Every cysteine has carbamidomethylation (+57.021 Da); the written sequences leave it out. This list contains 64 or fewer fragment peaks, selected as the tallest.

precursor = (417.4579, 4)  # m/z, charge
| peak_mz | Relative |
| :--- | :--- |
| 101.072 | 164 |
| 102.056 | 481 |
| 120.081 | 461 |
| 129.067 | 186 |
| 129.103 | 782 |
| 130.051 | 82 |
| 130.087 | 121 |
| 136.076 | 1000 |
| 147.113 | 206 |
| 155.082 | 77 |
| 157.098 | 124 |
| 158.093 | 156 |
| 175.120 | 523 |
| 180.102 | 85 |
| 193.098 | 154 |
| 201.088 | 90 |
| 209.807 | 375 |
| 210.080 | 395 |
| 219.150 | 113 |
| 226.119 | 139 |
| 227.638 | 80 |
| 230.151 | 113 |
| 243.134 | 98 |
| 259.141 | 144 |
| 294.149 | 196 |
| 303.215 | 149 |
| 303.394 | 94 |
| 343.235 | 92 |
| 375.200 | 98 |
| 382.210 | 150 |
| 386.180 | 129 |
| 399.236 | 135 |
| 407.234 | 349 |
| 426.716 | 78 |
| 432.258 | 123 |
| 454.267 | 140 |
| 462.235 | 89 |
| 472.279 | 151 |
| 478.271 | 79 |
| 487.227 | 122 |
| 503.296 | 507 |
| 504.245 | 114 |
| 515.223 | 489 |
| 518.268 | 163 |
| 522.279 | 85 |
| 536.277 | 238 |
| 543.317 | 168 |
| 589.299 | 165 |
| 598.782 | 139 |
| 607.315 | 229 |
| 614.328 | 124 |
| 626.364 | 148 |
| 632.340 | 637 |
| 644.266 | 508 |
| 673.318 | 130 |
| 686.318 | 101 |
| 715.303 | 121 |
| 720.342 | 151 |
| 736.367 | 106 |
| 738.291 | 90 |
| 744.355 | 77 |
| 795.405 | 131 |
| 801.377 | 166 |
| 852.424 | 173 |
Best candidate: AGVDKGTDAGYEAERK, secure, 99%
PTMs: none; Cleavages seen: 11 of 15; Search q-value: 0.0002; Protein's organism: Drosophila melanogaster; Observed mass: 1665.802 Da
Peak identities:
- 101.072: a2+
- 102.056: Imm-E
- 129.067: b2+
- 129.103: y1-H2O+
- 130.087: y1-NH3+
- 136.076: Imm-Y
- 147.113: y1+
- 303.215: y2+
- 426.716: y7++
- 432.258: y3+
- 462.235: y8++
- 503.296: y4+
- 598.782: y11++
- 614.328: y5-H2O+
- 632.340: y5+
- 720.342: y13++
- 744.355: b8+
- 795.405: y6+
- 852.424: y7+
Another precursor seems to contribute: NRDEEAELM[Oxidation]K (3+, m/z 417.53): y2+ 294.149, b3+ 386.180, y3+ 407.234, b4+ 515.223, y4+ 536.277, y5+ 607.315, b5+ 644.266, b6+ 715.303

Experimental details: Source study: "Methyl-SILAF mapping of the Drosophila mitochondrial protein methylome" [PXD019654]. The sample was obtained from Drosophila melanogaster. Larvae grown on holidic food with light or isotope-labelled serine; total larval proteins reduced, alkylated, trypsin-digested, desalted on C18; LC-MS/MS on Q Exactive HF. Proteolytic enzyme: trypsin. MS2 fragmentation method: HCD.